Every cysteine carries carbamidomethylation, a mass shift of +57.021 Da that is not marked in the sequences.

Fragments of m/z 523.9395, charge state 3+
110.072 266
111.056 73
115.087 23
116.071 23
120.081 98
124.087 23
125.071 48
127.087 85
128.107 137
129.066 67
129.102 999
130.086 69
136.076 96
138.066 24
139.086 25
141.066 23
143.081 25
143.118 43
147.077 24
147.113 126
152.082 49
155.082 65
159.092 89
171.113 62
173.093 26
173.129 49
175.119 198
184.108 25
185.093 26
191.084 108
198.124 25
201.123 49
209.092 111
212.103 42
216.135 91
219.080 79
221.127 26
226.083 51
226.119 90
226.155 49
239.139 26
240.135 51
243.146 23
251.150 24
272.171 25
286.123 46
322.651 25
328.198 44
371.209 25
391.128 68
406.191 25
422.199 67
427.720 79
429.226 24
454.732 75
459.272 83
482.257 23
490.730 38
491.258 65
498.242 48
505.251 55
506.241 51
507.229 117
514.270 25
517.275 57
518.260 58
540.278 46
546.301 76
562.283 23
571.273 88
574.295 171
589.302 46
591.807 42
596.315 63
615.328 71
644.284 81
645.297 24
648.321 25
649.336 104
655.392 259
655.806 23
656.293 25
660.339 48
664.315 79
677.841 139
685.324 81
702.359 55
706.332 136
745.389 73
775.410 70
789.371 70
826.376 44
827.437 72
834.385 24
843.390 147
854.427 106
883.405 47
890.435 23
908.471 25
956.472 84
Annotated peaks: 175.12 [y1] | 459.27 [y5] | 546.30 [y6] | 706.33 [y7] | 843.39 [y8] | 422.20 [y8²⁺] | 956.47 [y9] | 649.34 [y12²⁺] | 677.84 [y13²⁺] | 216.14 [b2] | 198.12 [b2-H2O] | 518.26 [p-NH3³⁺] | 286.12 [int GPM] | 110.07 [imm H]
Likeliest peptide: SKGPMIIHCSAGVGR
How sure: very high, 99%
Not ruled out: -
Modified residues: only the fixed ones; Mass error: +3.3 ppm; Matched intensity: 21%; Cleavages seen: 8 of 14; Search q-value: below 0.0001; Observed mass: 1568.797 Da; Residues the ladder does not order: S1-K2, P4-I6, A11-G14

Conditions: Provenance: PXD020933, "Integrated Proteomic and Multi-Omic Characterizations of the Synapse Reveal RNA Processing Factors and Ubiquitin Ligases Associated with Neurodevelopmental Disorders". Species in the dataset: Homo sapiens and Mus musculus. Conditions of this sample: strain: hiPSC-derived induced neurons; material: induced neurons; time: 3 weeks; extract: postsynaptic density fraction. The protease used was trypsin. Precursors were fragmented using HCD; instrument: Q Exactive.